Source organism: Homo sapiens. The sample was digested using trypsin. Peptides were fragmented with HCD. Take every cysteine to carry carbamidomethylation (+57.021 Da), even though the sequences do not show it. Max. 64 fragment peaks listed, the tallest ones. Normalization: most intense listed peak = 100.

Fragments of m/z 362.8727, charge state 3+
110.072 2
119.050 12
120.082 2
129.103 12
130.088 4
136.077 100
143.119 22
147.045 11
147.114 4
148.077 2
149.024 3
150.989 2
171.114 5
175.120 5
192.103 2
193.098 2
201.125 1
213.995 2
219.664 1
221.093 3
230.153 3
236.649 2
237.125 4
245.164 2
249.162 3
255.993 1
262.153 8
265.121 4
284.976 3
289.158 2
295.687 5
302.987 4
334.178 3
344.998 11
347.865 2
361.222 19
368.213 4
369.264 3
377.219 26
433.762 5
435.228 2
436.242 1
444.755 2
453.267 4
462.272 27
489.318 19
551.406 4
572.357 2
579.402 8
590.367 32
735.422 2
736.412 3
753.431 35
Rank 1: YGIYTKVSR
Estimated probability: 0.99
Not ruled out: none close
Modified residues: none; Calculated mass: 1085.5869 Da; Precursor error: +8.6 ppm; Backbone bonds with an ion: 8 of 8; Protein match: Coagulation factor IX (F9, P00740)
Marked peaks: imm. Y at 136.077, internal GI-CO at 143.119, internal GI at 171.114, y1 at 175.120, a2 at 193.098, b2 at 221.093, internal TK at 230.153, y4-NH3++ at 236.649, internal YT-CO at 237.125, y4++ at 245.164, y2 at 262.153, internal YT at 265.121, y5++ at 295.687, b3 at 334.178, y3 at 361.222, y6-H2O++ at 368.213, y6++ at 377.219, y7++ at 433.762, internal GIYT at 435.228, y8-H2O++ at 453.267, y8++ at 462.272, y4 at 489.318, y5-H2O at 572.357, y5 at 590.367, y6-H2O at 735.422, y6-NH3 at 736.412, y6 at 753.431